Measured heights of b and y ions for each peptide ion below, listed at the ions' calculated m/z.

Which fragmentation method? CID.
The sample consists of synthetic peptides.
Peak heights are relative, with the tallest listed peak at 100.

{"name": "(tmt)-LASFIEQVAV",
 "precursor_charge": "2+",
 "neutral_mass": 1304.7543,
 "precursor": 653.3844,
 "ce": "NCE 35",
 "peaks": [[545.293,100,"y_5"],[761.476,100,"b_5"],[890.518,40,"b_6"],[1018.577,100,"b_7"],[1117.646,20,"b_8"]]}

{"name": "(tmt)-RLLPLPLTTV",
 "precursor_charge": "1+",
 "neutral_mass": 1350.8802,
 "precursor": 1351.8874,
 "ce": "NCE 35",
 "peaks": [[386.271,7,"b_1"],[499.355,12,"b_2"],[530.318,21,"y_5"],[612.439,20,"b_3"],[643.403,2,"y_6"],[709.492,8,"b_4"],[740.455,24,"y_7"],[822.576,44,"b_5"],[853.539,9,"y_8"],[919.629,11,"b_6"],[966.623,9,"y_9"],[1032.713,26,"b_7"],[1133.761,27,"b_8"],[1234.808,100,"b_9"]]}

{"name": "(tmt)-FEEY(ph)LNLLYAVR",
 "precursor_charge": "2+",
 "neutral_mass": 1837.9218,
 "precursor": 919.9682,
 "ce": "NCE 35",
 "peaks": [[274.187,5,"y_2"],[345.224,30,"y_3"],[377.239,55,"b_1"],[424.753,5,"y_7^2"],[506.281,78,"b_2"],[508.288,64,"y_4"],[602.810,6,"y_9^2"],[621.372,66,"y_5"],[635.324,73,"b_3"],[667.331,4,"y_10^2"],[731.853,7,"y_11^2"],[734.456,49,"y_6"],[848.499,57,"y_7"],[878.353,55,"b_4"],[961.583,34,"y_8"],[991.438,41,"b_5"],[1105.480,100,"b_6"],[1204.613,70,"y_9"],[1218.565,93,"b_7"],[1331.649,97,"b_8"],[1333.655,33,"y_10"],[1462.698,11,"y_11"],[1494.712,53,"b_9"],[1565.749,33,"b_10"],[1664.817,50,"b_11"]]}

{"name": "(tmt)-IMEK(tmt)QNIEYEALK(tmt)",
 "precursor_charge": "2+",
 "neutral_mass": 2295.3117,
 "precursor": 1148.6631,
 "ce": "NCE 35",
 "peaks": [[343.254,8,"b_1"],[376.276,52,"y_1"],[474.295,8,"b_2"],[489.360,27,"y_2"],[491.276,2,"y_6^2"],[560.397,79,"y_3"],[601.852,18,"b_6^2"],[603.337,30,"b_3"],[658.394,7,"b_7^2"],[689.440,34,"y_4"],[722.915,43,"b_8^2"],[804.447,20,"b_9^2"],[847.498,84,"y_10^2"],[852.503,77,"y_5"],[868.968,92,"b_10^2"],[904.487,100,"b_11^2"],[912.019,24,"y_11^2"],[960.595,61,"b_4"],[977.540,97,"y_12^2"],[981.545,63,"y_6"],[1088.654,47,"b_5"],[1094.630,24,"y_7"],[1202.697,63,"b_6"],[1208.672,59,"y_8"],[1315.781,58,"b_7"],[1336.731,34,"y_9"],[1444.823,89,"b_8"],[1607.887,36,"b_9"],[1693.989,34,"y_10"],[1736.929,68,"b_10"],[1807.966,43,"b_11"],[1823.031,9,"y_11"],[1921.051,52,"b_12"],[1954.072,23,"y_12"]]}

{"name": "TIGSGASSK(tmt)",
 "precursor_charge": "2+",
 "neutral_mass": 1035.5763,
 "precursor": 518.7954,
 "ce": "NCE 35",
 "peaks": [[215.139,15,"b_2"],[272.160,7,"b_3"],[339.703,2,"y_5^2"],[359.193,11,"b_4"],[376.276,42,"y_1"],[383.219,6,"y_6^2"],[411.730,100,"y_7^2"],[416.214,4,"b_5"],[463.308,59,"y_2"],[468.272,4,"y_8^2"],[487.251,33,"b_6"],[550.340,85,"y_3"],[574.283,10,"b_7"],[621.377,19,"y_4"],[661.315,10,"b_8"],[678.398,27,"y_5"],[765.430,13,"y_6"],[822.452,59,"y_7"]]}

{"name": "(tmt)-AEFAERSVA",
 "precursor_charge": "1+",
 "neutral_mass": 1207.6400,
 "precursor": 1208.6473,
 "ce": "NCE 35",
 "peaks": [[430.250,21,"b_2"],[432.257,24,"y_4"],[561.299,3,"y_5"],[577.318,31,"b_3"],[632.336,5,"y_6"],[648.355,36,"b_4"],[777.398,57,"b_5"],[779.405,100,"y_7"],[908.447,7,"y_8"],[933.499,58,"b_6"],[1020.531,27,"b_7"],[1119.600,37,"b_8"]]}

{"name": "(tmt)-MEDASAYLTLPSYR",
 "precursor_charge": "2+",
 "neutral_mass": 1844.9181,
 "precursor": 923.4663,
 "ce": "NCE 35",
 "peaks": [[338.182,1,"y_2"],[361.211,11,"b_1"],[425.214,1,"y_3"],[490.253,20,"b_2"],[522.267,28,"y_4"],[605.280,99,"b_3"],[635.351,11,"y_5"],[676.317,11,"b_4"],[736.399,15,"y_6"],[763.349,14,"b_5"],[834.386,29,"b_6"],[849.483,14,"y_7"],[997.450,26,"b_7"],[1012.546,15,"y_8"],[1083.583,12,"y_9"],[1110.534,20,"b_8"],[1170.615,20,"y_10"],[1211.582,17,"b_9"],[1241.652,100,"y_11"],[1324.666,9,"b_10"],[1356.679,20,"y_12"],[1485.722,14,"y_13"],[1671.814,5,"b_13"]]}

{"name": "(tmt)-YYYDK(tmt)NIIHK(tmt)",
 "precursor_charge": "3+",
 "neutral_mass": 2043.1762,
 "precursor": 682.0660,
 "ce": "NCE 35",
 "peaks": [[257.171,2,"y_2^2"],[376.276,22,"y_1"],[393.234,6,"b_1"],[513.335,34,"y_2"],[556.297,5,"b_2"],[596.326,9,"b_5^2"],[605.905,100,"y_6^2"],[626.419,25,"y_3"],[653.348,22,"b_6^2"],[663.419,9,"y_7^2"],[709.890,42,"b_7^2"],[719.360,3,"b_3"],[739.503,6,"y_4"],[744.951,11,"y_8^2"],[766.432,47,"b_8^2"],[826.482,18,"y_9^2"],[834.387,57,"b_4"],[834.961,33,"b_9^2"],[853.546,4,"y_5"]]}

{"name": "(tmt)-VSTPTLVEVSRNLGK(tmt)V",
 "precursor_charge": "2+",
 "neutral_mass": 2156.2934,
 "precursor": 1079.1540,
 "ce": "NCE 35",
 "peaks": [[329.239,10,"b_1"],[416.271,16,"b_2"],[475.344,5,"y_2"],[517.318,23,"b_3"],[532.366,9,"y_3"],[551.351,3,"y_8^2"],[614.371,1,"b_4"],[645.450,6,"y_4"],[665.406,1,"y_10^2"],[699.911,2,"b_11^2"],[715.419,12,"b_5"],[721.948,1,"y_11^2"],[756.933,5,"b_12^2"],[759.493,16,"y_5"],[772.472,1,"y_12^2"],[813.475,4,"b_13^2"],[820.998,25,"y_13^2"],[828.503,20,"b_6"],[841.986,5,"b_14^2"],[871.522,8,"y_14^2"],[915.038,30,"y_15^2"],[915.594,1,"y_6"],[927.571,22,"b_7"],[1002.626,25,"y_7"],[1020.615,100,"b_15^2"],[1056.614,72,"b_8"],[1101.694,31,"y_8"],[1155.682,10,"b_9"],[1230.737,23,"y_9"],[1242.714,6,"b_10"],[1329.805,21,"y_10"],[1398.815,4,"b_11"],[1442.889,7,"y_11"],[1512.858,3,"b_12"],[1543.937,4,"y_12"],[1625.942,8,"b_13"],[1640.990,61,"y_13"],[1682.964,4,"b_14"],[1742.037,8,"y_14"],[1829.069,27,"y_15"]]}

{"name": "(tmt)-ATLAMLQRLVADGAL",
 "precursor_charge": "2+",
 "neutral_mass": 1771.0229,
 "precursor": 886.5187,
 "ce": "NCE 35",
 "peaks": [[301.207,1,"b_1"],[402.255,1,"b_2"],[446.225,1,"y_5"],[515.339,2,"b_3"],[557.834,2,"b_8^2"],[586.376,4,"b_4"],[614.376,4,"b_9^2"],[658.377,3,"y_7"],[663.910,8,"b_10^2"],[685.895,3,"y_13^2"],[699.429,11,"b_11^2"],[717.417,3,"b_5"],[736.419,1,"y_14^2"],[756.942,100,"b_12^2"],[785.453,7,"b_13^2"],[814.478,2,"y_8"],[820.971,21,"b_14^2"],[830.501,9,"b_6"],[942.537,1,"y_9"],[958.559,2,"b_7"],[1055.621,2,"y_10"],[1114.660,1,"b_8"],[1186.661,3,"y_11"],[1227.745,1,"b_9"],[1257.698,2,"y_12"],[1326.813,3,"b_10"],[1370.782,1,"y_13"],[1397.850,2,"b_11"],[1471.830,2,"y_14"]]}